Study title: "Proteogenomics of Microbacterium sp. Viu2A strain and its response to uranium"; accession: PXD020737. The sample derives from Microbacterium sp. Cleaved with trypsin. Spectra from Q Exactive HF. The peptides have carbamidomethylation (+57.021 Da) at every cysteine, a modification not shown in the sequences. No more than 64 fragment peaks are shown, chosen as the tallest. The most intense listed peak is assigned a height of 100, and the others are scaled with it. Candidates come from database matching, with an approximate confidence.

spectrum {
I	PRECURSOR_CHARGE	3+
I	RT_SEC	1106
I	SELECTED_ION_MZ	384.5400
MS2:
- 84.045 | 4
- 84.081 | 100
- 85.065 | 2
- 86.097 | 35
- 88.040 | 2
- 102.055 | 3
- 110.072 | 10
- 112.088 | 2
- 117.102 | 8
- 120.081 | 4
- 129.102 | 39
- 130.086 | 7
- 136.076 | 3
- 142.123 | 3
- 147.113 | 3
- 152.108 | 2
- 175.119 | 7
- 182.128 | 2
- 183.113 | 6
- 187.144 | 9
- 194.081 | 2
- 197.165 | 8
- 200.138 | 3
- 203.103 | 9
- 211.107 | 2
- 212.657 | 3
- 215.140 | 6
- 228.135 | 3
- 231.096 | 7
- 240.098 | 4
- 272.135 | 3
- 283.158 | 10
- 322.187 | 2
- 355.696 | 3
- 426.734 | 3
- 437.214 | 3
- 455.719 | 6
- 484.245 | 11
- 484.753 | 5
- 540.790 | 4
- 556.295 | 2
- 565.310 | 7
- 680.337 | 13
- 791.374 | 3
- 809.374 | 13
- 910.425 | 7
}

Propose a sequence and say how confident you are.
{"KLTEDDRFK": 0.99}

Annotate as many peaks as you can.
147.113: y_1, 565.310: y_4, 283.158: y_4++, 680.337: y_5, 809.374: y_6, 910.425: y_7, 455.719: y_7++, 129.102: y_1-H2O, 130.086: y_1-NH3, 791.374: y_6-H2O, 84.045: imm E-H2O, 84.081: imm K-NH3, 86.097: imm L/I, 88.040: imm D, 102.055: imm E, 112.088: imm R-NH3, 120.081: imm F

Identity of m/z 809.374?
The identity of the m/z 809.374 peak is y_6: the last 6 residues (EDDRFK), charge 1+.